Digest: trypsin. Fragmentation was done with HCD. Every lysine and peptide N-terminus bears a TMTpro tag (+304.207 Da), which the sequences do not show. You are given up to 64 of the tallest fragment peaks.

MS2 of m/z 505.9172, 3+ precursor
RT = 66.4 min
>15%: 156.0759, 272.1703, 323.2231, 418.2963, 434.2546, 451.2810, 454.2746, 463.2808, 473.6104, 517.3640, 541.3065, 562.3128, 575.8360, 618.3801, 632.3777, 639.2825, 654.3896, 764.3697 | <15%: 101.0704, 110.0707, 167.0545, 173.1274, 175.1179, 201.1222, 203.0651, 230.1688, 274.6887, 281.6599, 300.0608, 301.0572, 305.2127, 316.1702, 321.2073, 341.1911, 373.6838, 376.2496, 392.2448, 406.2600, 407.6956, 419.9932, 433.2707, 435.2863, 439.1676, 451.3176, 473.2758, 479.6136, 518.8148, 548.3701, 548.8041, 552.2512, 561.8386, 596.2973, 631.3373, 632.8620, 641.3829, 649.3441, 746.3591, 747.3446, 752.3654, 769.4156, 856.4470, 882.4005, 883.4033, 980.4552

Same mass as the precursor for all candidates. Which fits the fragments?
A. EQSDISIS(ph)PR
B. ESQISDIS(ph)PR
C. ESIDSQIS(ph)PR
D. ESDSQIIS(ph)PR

A

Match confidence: 99%
Fragment ions:
Q immonium 101.0704
IS-CO internal 173.1274
y1 175.1179
IS internal 201.1222
SD internal 203.0651
y2 272.1703
intact tag 305.2127
y3-H3PO4 341.1911
a1 406.2600
b1 434.2546
y3 439.1676
y4-H3PO4 454.2746
y5-H3PO4 541.3065
y4 552.2512
b2 562.3128
b3-H2O 631.3373
y5 639.2825
b3 649.3441
y6-H3PO4 654.3896
b4-H2O 746.3591
b4-NH3 747.3446
y6 752.3654
b4 764.3697
y7-H3PO4 769.4156
y8-H3PO4 856.4470